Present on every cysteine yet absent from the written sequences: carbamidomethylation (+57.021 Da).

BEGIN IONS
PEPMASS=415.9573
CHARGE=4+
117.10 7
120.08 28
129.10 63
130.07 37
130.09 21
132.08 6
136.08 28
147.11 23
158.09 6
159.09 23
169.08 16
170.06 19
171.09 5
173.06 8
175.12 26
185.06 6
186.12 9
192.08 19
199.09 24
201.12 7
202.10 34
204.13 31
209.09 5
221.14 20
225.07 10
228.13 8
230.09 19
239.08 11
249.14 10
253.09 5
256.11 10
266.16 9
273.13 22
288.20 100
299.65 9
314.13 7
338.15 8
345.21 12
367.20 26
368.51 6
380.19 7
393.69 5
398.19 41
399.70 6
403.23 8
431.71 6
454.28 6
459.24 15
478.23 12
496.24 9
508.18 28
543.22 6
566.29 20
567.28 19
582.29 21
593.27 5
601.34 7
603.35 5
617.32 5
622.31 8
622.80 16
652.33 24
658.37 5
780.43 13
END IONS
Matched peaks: 147.11 (y1) | 204.13 (y2) | 367.20 (y3) | 496.24 (y4) | 652.33 (y6) | 780.43 (y7) | 459.24 (y8++) | 567.28 (y10++) | 129.10 (y1-H2O) | 130.09 (y1-NH3) | 186.12 (y2-H2O) | 478.23 (y4-H2O) | 622.31 (y11-H2O++) | 622.80 (y11-NH3++) | 273.13 (a2) | 136.08 (Imm-Y) | 159.09 (Imm-W)
Call: NWVQSEHKGVEYGK (confidence 0.99)
Monoisotopic mass: 1659.8005 Da; Precursor mass error: -0.3 ppm; Backbone bonds with an ion: 8 of 13; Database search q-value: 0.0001; Measured neutral mass: 1659.800 Da

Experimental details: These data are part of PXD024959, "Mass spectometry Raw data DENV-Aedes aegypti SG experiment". The study's record names Aedes aegypti and Dengue virus. enzyme=trypsin.